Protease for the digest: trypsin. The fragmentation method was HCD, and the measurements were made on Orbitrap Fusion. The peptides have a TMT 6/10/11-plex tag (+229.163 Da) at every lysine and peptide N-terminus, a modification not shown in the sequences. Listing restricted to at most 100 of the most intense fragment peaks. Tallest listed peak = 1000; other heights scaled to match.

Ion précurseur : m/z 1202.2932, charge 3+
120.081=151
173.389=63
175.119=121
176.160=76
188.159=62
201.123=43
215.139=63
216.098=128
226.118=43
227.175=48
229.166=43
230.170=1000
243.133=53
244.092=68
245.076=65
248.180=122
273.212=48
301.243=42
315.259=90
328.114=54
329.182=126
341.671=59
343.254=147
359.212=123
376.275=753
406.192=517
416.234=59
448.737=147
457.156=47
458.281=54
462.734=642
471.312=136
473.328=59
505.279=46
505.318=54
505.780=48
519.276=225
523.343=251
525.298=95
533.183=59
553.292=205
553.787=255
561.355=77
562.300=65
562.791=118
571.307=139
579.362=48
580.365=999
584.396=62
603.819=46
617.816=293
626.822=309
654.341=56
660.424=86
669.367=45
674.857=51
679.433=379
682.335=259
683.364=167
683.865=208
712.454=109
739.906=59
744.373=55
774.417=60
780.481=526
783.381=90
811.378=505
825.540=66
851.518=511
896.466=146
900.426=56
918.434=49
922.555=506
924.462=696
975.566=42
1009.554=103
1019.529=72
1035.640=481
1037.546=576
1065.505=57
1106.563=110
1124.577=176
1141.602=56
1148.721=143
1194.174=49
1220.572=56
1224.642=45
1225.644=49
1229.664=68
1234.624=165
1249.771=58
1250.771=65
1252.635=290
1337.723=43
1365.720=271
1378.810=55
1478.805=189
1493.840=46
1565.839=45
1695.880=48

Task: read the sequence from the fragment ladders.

Precursor at m/z 1202.2932 and 3+, hence neutral mass 3603.858 Da.

y ladder from the C-terminus, baseline water + proton = 19.018:
y1 376.275: +357.257 = K(+229.16)
y2 523.343: +147.068 = F
y3 580.365: +57.022 = G
y4 679.433: +99.068 = V
y5 780.481: +101.048 = T
y6 851.518: +71.037 = A
y7 922.555: +71.037 = A
y8 1035.640: +113.085 = L/I
y9 1148.721: +113.081 = L/I
y10 1249.771: +101.050 = T
y11 1378.810: +129.039 = E
y12 1493.840: +115.030 = D
Step from the last y ion to MH+: 2111.03 = an unresolved gap

b ladder (N-terminus first), start = proton (1.007):
b1 359.212: +358.205 = E with the terminal +229.16
b2 416.234: +57.022 = G
b3 553.292: +137.058 = H
b4 682.335: +129.043 = E
b5 811.378: +129.043 = E
b6 924.462: +113.084 = L/I
b7 1037.546: +113.084 = L/I
b8 1124.577: +87.031 = S
b9 1252.635: +128.058 = Q
b10 1365.720: +113.085 = L/I
b11 1478.805: +113.085 = L/I
b12 1565.839: +87.034 = S

Across the two ladders, b 1565.839 to the complement of y 1493.840: 546.19 = an unresolved gap

What the steps support is EGHEELLSQLLS<546.19>DETLLAATVGFK; they leave the rest open. L = Leu or Ile.

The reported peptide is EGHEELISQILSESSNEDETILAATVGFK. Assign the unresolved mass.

546.19 Da is ESSNE, whose residues add up to 546.192.
The whole peptide comes to 3603.856 Da, against 3603.858 measured.

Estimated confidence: confident, 99%
Ions assigned:
120.081 imm F
201.123 internal IS
215.139 internal TI
216.098 internal SQ
227.175 internal LI
230.170 cleaved tag
243.133 internal EL
244.092 internal NE
245.076 internal ED
329.182 internal ISQ
341.671 b4²⁺
359.212 b1
376.275 y1
406.192 b5²⁺
416.234 b2
462.734 b6²⁺
519.276 b7²⁺
523.343 y2
525.298 a3
553.292 b3
553.787 b8-H2O²⁺
562.791 b8²⁺
580.365 y3
617.816 b9-H2O²⁺
626.822 b9²⁺
654.341 a4
674.857 b10-NH3²⁺
679.433 y4
682.335 b4
683.364 b10²⁺
683.865 b10²⁺ iso1
739.906 b11²⁺
774.417 b12-H2O²⁺
780.481 y5
783.381 a5
811.378 b5
851.518 y6
896.466 a6
922.555 y7
924.462 b6
1009.554 a7
1019.529 b7-H2O
1035.640 y8
1037.546 b7
1106.563 b8-H2O
1124.577 b8
1148.721 y9
1220.572 b20-NH3²⁺
1224.642 a9
1225.644 a9 iso1
1234.624 b9-H2O
1249.771 y10
1250.771 y10 iso1
1252.635 b9
1337.723 a10
1365.720 b10
1378.810 y11
1478.805 b11
1493.840 y12
1565.839 b12